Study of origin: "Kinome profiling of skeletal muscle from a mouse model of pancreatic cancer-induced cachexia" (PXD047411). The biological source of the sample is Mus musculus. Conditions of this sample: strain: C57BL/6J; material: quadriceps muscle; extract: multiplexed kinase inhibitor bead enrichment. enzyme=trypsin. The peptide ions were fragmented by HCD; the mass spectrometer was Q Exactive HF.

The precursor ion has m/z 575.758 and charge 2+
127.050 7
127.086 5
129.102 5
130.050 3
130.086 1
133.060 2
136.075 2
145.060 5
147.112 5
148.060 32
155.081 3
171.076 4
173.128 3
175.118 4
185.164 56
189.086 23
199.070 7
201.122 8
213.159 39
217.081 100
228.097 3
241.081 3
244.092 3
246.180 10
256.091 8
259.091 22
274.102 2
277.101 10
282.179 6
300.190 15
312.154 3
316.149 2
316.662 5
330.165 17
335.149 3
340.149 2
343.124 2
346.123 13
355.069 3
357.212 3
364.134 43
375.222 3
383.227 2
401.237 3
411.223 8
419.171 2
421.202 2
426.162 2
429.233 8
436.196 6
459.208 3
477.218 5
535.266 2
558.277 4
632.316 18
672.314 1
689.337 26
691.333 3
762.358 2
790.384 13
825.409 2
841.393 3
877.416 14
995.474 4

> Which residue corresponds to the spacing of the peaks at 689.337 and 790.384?
The residue matching the gap of 101.047 is threonine (T), residue mass 101.048.

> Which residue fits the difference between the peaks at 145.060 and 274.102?
Difference 129.042, in line with glutamate (E) (residue mass 129.043).

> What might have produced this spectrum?
GSESTGPVTC[+57.0215]R (confidence 0.99)

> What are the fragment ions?
175.118	y1
335.149	y2
436.196	y3
535.266	y4
632.316	y5
316.662	y5²⁺
689.337	y6
790.384	y7
877.416	y8
145.060	b2
274.102	b3
419.171	y3-NH3
672.314	y6-NH3
127.050	b2-H2O
256.091	b3-H2O
343.124	b4-H2O